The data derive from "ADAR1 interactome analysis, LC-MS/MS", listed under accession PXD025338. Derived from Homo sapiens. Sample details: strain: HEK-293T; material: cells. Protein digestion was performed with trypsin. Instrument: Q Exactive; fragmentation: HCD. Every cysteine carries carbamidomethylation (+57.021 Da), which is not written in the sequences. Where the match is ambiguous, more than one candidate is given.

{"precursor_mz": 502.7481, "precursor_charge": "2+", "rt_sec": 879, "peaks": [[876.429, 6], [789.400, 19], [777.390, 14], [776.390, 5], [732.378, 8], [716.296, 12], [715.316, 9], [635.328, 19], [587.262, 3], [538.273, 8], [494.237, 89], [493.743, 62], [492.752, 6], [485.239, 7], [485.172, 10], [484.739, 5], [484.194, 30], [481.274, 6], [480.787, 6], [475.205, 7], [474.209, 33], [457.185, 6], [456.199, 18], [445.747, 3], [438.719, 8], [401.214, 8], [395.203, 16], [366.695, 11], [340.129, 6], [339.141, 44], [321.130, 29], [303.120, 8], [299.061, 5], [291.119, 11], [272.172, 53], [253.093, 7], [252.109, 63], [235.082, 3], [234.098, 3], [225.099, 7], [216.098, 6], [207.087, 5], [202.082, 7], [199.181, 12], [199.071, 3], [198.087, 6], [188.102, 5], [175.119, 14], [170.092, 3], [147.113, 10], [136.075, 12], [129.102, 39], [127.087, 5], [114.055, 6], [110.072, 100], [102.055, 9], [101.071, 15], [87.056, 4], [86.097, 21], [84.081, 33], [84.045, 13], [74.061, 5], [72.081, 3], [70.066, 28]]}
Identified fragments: y1 at 175.119 | y2 at 272.172 | y3 at 401.214 | y4 at 538.273 | y5 at 635.328 | y6 at 732.378 | y6^2+ at 366.695 | y7 at 789.400 | y7^2+ at 395.203 | y8 at 876.429 | y8^2+ at 438.719 | b2 at 216.098 | b2-H2O at 198.087 | b2-NH3 at 199.071 | b6-NH3 at 587.262 | b7-H2O at 715.316 | b7-NH3 at 716.296 | a1 at 101.071 | a2 at 188.102 | prec-H2O^2+ at 493.743 | prec-NH3^2+ at 494.237 | imm(P) at 70.066 | imm(E-H2O) at 84.045 | imm(E) at 102.055 | imm(H) at 110.072
Rank 1: QSGPPHEPR (confidence 99%)
Modifications: none | Formula: C42H65N15O14 | Explained intensity: 51% | Cleavages seen: 8 of 8 | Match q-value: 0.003 | Source protein: Double-stranded RNA-specific adenosine deaminase (ADAR, P55265) | Residues: 526-534 | Species: Homo sapiens | Peptide ends: one end was not made by the enzyme | Residues the ladder does not order: none